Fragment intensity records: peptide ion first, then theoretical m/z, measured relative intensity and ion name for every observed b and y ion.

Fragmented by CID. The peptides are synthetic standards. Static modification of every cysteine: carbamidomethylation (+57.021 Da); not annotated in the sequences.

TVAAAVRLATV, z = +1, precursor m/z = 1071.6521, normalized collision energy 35
343.198|5(b4) 403.255|1(y4) 414.235|15(b5) 513.303|11(b6) 559.356|17(y5)
658.425|10(y6) 669.404|100(b7) 729.462|14(y7) 782.488|25(b8) 800.499|18(y8)
853.525|34(b9) 871.536|26(y9) 954.573|75(b10) 970.604|14(y10)

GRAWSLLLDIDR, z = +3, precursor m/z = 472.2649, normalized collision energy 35
175.119|1(y1) 202.119|1(y3 2+) 214.130|1(b2) 236.127|1(b4 2+) 259.632|1(y4 2+)
279.643|1(b5 2+) 285.167|1(b3) 290.146|6(y2) 316.174|34(y5 2+) 336.185|11(b6 2+)
372.716|18(y6 2+) 392.727|74(b7 2+) 403.230|17(y3) 429.258|2(y7 2+) 449.269|100(b8 2+)
506.782|16(b9 2+) 518.257|73(y4) 558.278|2(b5) 563.324|10(b10 2+) 601.332|1(y10 2+)
620.838|2(b11 2+) 631.341|58(y5) 671.362|20(b6) 679.383|1(y11 2+) 744.425|9(y6)
784.446|25(b7) 857.509|1(y7) 897.531|1(b8) 944.541|1(y8) 1012.557|1(b9)

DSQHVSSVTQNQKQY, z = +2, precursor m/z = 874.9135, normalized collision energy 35
310.140|4(y2) 331.125|1(b3) 371.162|4(b7 2+) 438.235|11(y3) 455.225|1(y7 2+)
468.184|31(b4) 471.220|1(b9 2+) 535.249|1(b10 2+) 548.275|3(y9 2+) 566.293|7(y4)
567.252|53(b5) 592.271|3(b11 2+) 641.325|1(y11 2+) 654.284|23(b6) 656.300|5(b12 2+)
680.336|19(y5) 709.855|34(y12 2+) 720.347|8(b13 2+) 741.316|7(b7) 773.884|3(y13 2+)
784.377|100(b14 2+) 808.395|17(y6) 817.400|47(y14 2+) 840.385|30(b8) 909.442|46(y7)
941.432|13(b9) 1008.511|9(y8) 1069.491|19(b10) 1095.543|21(y9) 1182.575|79(y10)
1183.534|47(b11) 1281.643|21(y11) 1311.592|26(b12) 1418.702|6(y12) 1439.687|21(b13)
1567.746|1(b14)

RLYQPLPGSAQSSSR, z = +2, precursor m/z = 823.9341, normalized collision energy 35
262.151|2(y2) 270.192|3(b2) 349.183|2(y3) 361.675|1(y7 2+) 390.186|1(y8 2+)
433.256|13(b3) 436.215|6(y4) 438.712|2(y9 2+) 463.266|1(b8 2+) 495.254|2(y10 2+)
542.301|2(b10 2+) 543.781|3(y11 2+) 561.314|36(b4) 564.274|3(y5) 606.330|1(b11 2+)
607.810|1(y12 2+) 635.311|7(y6) 649.846|2(b12 2+) 658.367|6(b5) 689.341|1(y13 2+)
693.362|3(b13 2+) 722.343|5(y7) 771.451|100(b6) 779.364|12(y8) 868.504|3(b7)
876.417|50(y9) 925.525|9(b8) 989.501|7(y10) 1012.557|13(b9) 1083.595|14(b10)
1086.554|80(y11) 1211.653|22(b11) 1214.612|9(y12) 1298.685|11(b12) 1377.676|27(y13)
1385.717|9(b13) 1472.749|17(b14) 1490.760|31(y14)

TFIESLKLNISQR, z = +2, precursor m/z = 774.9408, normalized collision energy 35
249.123|11(b2) 303.178|3(y2) 362.207|3(b3) 390.210|24(y3) 410.234|1(b7 2+)
429.761|3(y7 2+) 466.776|1(b8 2+) 486.303|5(y8 2+) 491.250|5(b4) 503.294|14(y4)
529.819|17(y9 2+) 578.282|8(b5) 580.340|1(b10 2+) 594.341|19(y10 2+) 617.337|50(y5)
650.883|51(y11 2+) 691.366|11(b6) 724.417|8(y12 2+) 730.421|100(y6) 819.461|4(b7)
858.516|79(y7) 932.545|25(b8) 971.600|26(y8) 1046.588|9(b9) 1058.632|45(y9)
1159.672|11(b10) 1187.674|27(y10) 1246.704|3(b11) 1300.758|7(y11) 1374.763|5(b12)

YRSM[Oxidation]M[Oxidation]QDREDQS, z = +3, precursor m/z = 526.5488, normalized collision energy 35
234.108|2(y2) 320.172|6(b2) 349.135|1(y3) 351.141|3(b5 2+) 415.170|11(b6 2+)
472.684|28(b7 2+) 478.178|5(y4) 512.704|9(y8 2+) 550.734|6(b8 2+) 554.239|3(b4)
586.221|2(y9 2+) 615.255|17(b9 2+) 634.279|3(y5) 672.769|38(b10 2+) 736.798|100(b11 2+)
749.306|4(y6)

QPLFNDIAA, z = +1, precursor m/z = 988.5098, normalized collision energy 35
339.203|3(b3) 486.271|4(b4) 503.246|1(y5) 600.314|9(b5) 650.314|10(y6)
715.341|15(b6) 763.398|3(y7) 828.425|100(b7) 860.451|7(y8) 899.462|98(b8)

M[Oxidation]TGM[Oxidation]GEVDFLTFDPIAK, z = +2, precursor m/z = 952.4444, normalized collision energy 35
306.112|3(b3) 331.234|2(y3) 428.287|56(y4) 452.761|9(y8 2+) 453.147|9(b4)
510.169|3(b5) 526.295|3(y9 2+) 543.314|34(y5) 583.808|2(y10 2+) 633.342|8(y11 2+)
639.211|8(b6) 690.382|39(y6) 726.374|3(y13 2+) 738.280|16(b7) 791.430|100(y7)
799.892|15(y14 2+) 828.403|22(y15 2+) 853.307|25(b8) 878.927|8(y16 2+) 904.514|43(y8)
1000.375|13(b9) 1051.582|39(y9) 1113.459|32(b10) 1166.609|60(y10) 1214.507|10(b11)
1265.678|48(y11) 1361.575|14(b12) 1394.720|10(y12) 1451.742|18(y13) 1476.602|40(b13)
1598.777|7(y14) 1655.799|6(y15) 1686.739|6(b15) 1756.846|1(y16) 1757.776|7(b16)

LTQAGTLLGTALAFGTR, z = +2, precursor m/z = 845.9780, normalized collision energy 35
276.167|1(y2) 333.188|10(y3) 343.198|1(b3) 414.235|2(b4) 471.256|1(b5)
480.257|26(y4) 551.294|33(y5) 560.330|1(y11 2+) 572.304|3(b6) 610.854|1(y12 2+)
639.364|1(y13 2+) 664.378|26(y6) 674.883|1(y14 2+) 685.388|14(b7) 735.415|22(y7)
738.912|11(y15 2+) 789.436|1(y16 2+) 798.472|33(b8) 855.493|2(b9) 893.484|100(y9)
956.541|7(b10) 1006.568|45(y10) 1027.578|10(b11) 1119.652|15(y11) 1140.662|16(b12)
1211.699|17(b13) 1220.700|7(y12) 1277.721|12(y13) 1348.758|8(y14) 1358.768|10(b14)
1415.789|2(b15) 1476.817|1(y15) 1516.837|2(b16)

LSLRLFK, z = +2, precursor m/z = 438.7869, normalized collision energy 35
147.113|15(y1) 201.123|10(b2) 282.187|1(y4 2+) 292.200|1(b5 2+) 294.181|11(y2)
338.729|13(y5 2+) 365.734|2(b6 2+) 382.245|44(y6 2+) 407.265|6(y3) 470.309|12(b4)
563.366|11(y4) 583.393|19(b5) 676.450|44(y5) 730.461|100(b6) 763.482|37(y6)

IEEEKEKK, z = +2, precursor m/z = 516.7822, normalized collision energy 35
243.134|7(b2) 275.208|30(y2) 372.177|17(b3) 395.719|48(y6 2+) 443.729|15(b7 2+)
460.240|100(y7 2+) 501.219|12(b4) 661.388|42(y5) 758.357|24(b6) 790.430|40(y6)
886.452|52(b7) 919.473|29(y7)

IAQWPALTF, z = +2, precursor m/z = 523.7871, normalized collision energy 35
166.086|42(y1) 185.128|3(b2) 267.134|32(y2) 313.187|100(b3) 380.218|12(y3)
451.255|32(y4) 499.266|45(b4) 548.308|63(y5) 734.387|44(y6) 780.440|30(b7)
862.446|5(y7) 881.488|67(b8) 933.483|3(y8)

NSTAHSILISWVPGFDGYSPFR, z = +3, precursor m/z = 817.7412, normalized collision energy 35
256.117|1(b5 2+) 303.130|1(b3) 335.171|1(y5 2+) 356.175|1(b7 2+) 363.682|1(y6 2+)
374.167|1(b4) 419.240|4(y3) 421.196|1(y7 2+) 469.259|2(b9 2+) 506.272|9(y4)
511.226|1(b5) 512.775|1(b10 2+) 523.241|1(y9 2+) 571.767|100(y10 2+) 598.258|4(b6)
605.814|18(b11 2+) 621.301|11(y11 2+) 655.349|67(b12 2+) 669.336|2(y5) 703.875|3(b13 2+)
711.342|2(b7) 714.341|2(y12 2+) 726.357|8(y6) 732.386|4(b14 2+) 805.920|9(b15 2+)
824.426|2(b8) 841.384|8(y7) 863.433|2(b16 2+) 870.941|1(y15 2+) 891.944|2(b17 2+)
927.483|1(y16 2+) 937.510|12(b9) 970.999|1(y17 2+) 973.476|16(b18 2+) 988.452|4(y8)
1016.992|11(b19 2+) 1024.542|4(b10) 1039.528|1(y18 2+) 1045.474|5(y9) 1065.518|1(b20 2+)
1075.047|1(y19 2+) 1125.571|3(y20 2+) 1139.052|1(b21 2+) 1142.526|93(y10) 1210.621|5(b11)
1241.595|4(y11) 1309.690|29(b12) 1406.743|1(b13) 1427.674|1(y12) 1463.764|1(b14)
1514.706|1(y13)